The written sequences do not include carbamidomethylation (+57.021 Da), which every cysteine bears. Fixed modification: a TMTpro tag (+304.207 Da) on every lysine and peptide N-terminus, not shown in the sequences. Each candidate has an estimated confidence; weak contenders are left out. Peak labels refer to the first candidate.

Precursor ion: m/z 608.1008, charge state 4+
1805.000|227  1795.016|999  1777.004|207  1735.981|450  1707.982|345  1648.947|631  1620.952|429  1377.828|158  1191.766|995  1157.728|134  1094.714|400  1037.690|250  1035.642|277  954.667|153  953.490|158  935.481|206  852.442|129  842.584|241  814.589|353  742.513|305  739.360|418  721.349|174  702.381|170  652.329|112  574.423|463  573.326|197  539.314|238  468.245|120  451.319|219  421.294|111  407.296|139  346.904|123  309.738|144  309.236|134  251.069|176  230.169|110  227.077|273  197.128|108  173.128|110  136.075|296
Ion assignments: [(451.319, "y1 +K"), (1037.690, "y4 +PGK"), (1094.714, "y5 +G"), (1191.766, "y6 +P"), (1377.828, "y8 +GE"), (652.329, "b3 +DMT"), (739.360, "b4 +S"), (852.442, "b5 +I"), (953.490, "b6 +T"), (721.349, "b4-H2O"), (935.481, "b6-H2O")]
Best match: DMTSITVGEPGPGKK
Assignment confidence: 99%
PTMs: only the fixed ones | Molecular formula: C88[13C]21H184N20[15N]6O32S | Monoisotopic mass: 2428.3817 Da | Mass error: -3.1 ppm | Share of listed intensity explained: 30% | Neutral mass: 2428.374 Da | Order not shown by the fragments: D1-T3, G8-E9, P12-K14

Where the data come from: The proteins were cleaved with trypsin. Source instrument: Orbitrap Exploris 480. The software merged each recognised isotope cluster into one peak at charge 1.